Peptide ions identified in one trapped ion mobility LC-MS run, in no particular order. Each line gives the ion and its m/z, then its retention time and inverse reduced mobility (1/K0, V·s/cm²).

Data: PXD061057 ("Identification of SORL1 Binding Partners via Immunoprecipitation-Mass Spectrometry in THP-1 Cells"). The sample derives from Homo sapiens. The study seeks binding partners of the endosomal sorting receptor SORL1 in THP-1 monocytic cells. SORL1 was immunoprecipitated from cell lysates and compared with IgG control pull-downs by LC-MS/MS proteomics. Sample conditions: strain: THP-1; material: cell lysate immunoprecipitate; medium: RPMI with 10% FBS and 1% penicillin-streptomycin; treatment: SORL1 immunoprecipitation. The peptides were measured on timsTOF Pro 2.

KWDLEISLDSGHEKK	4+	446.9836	20.7	0.754
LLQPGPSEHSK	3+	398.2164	7.9	0.728
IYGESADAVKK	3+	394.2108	8.1	0.721
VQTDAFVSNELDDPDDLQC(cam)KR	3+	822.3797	23.2	0.998
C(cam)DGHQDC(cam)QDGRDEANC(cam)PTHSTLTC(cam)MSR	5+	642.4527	10.7	0.909
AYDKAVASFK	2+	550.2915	11.2	0.906
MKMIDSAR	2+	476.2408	8.8	0.809
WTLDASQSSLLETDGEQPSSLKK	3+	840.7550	26.0	1.023
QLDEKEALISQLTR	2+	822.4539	24.6	1.077
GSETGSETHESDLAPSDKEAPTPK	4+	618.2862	10.4	0.901
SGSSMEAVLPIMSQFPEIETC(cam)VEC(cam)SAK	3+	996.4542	42.1	1.101
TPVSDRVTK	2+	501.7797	6.3	0.834
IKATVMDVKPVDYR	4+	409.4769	17.1	0.767
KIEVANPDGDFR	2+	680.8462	14.6	0.938
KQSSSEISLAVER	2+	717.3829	13.9	0.991
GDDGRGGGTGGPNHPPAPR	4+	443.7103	6.4	0.774
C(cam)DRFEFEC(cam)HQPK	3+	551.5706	11.9	0.825
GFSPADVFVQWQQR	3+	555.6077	35.2	0.808
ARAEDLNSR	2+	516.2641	4.9	0.833